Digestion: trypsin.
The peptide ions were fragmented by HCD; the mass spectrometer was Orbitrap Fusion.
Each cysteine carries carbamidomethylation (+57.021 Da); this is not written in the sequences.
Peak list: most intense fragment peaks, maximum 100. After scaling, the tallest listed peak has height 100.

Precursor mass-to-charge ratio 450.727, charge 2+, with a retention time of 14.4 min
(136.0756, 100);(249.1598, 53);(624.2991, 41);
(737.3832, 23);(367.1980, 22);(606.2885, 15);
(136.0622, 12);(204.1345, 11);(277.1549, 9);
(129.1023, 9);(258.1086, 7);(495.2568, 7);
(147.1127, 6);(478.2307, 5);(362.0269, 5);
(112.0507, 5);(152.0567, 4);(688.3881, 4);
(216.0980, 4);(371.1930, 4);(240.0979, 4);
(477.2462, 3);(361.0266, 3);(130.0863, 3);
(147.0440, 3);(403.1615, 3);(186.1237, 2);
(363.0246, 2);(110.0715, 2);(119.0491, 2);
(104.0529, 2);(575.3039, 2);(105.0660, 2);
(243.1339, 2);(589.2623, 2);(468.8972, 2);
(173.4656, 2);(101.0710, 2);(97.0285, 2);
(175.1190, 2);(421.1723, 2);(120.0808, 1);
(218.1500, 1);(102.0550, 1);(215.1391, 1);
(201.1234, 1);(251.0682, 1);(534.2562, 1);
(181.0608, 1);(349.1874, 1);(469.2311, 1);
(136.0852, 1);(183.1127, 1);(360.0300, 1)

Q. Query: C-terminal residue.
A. That is lysine (K).

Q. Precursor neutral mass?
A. 899.439 Da, obtained as 2 × (m/z − 1.00728).

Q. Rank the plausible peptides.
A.
1) YIEQYGK: 0.99

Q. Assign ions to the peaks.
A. Imm-Q (101.07); Imm-E (102.06); y1-H2O (129.10); y1-NH3 (130.09); Imm-Y (136.08); y1 (147.11); y2-H2O (186.12); y2 (204.13); IE-CO internal (215.14); EQ-H2O internal (240.10); IE internal (243.13); a2 (249.16); EQ internal (258.11); b2 (277.15); y3-H2O (349.19); y3 (367.20); IEQ internal (371.19); EQY-H2O internal (403.16); EQY internal (421.17); y4-H2O (477.25); y4-NH3 (478.23); y4 (495.26); b4 (534.26); y5-H2O (606.29); y5 (624.30); y6 (737.38)

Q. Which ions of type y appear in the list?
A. y1, y2, y3, y4, y5 and y6.

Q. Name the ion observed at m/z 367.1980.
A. The m/z 367.1980 peak is y3, meaning the last 3 residues (YGK), charge 1+.

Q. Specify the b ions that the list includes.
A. b2 and b4.